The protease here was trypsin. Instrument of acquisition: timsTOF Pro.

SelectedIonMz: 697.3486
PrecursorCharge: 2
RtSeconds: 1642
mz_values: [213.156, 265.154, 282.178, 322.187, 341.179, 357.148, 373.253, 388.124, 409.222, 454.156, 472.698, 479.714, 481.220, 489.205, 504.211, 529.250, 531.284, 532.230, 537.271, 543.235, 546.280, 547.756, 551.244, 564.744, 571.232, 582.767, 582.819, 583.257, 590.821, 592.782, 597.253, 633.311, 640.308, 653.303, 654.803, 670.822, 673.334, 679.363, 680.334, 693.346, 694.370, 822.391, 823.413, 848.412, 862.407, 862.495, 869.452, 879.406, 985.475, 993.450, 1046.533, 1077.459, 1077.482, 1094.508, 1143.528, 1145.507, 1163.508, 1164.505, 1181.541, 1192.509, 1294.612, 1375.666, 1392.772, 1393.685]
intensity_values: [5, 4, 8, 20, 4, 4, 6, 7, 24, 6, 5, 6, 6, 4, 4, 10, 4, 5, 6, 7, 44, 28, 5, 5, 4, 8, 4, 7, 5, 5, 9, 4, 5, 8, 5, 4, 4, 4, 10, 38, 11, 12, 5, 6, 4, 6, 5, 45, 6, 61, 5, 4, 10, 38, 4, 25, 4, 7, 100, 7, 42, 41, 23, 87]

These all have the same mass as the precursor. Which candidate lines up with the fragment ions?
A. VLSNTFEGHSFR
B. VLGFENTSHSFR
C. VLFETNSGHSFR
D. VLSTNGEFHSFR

VLSTNGEFHSFR, candidate D.

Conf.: confident, 99%
Peak assignments: y10+ = 1181.54 | precursor+ = 1393.69 | y8+ = 993.45 | y7+ = 879.41 | y4+ = 546.28 | y11+ = 1294.61 | y9+ = 1094.51 | y5+ = 693.35 | y9++ = 547.76 | y3+ = 409.22 | y2+ = 322.19 | y6+ = 822.39 | y9-NH3+ = 1077.48 | y4-NH3+ = 529.25 | b3-H2O+ = 282.18 | y10-NH3++ = 582.77 | y10-NH3+ = 1164.51 | b9+ = 985.48 | b8+ = 848.41 | b2+ = 213.16 | y10-H2O+ = 1163.51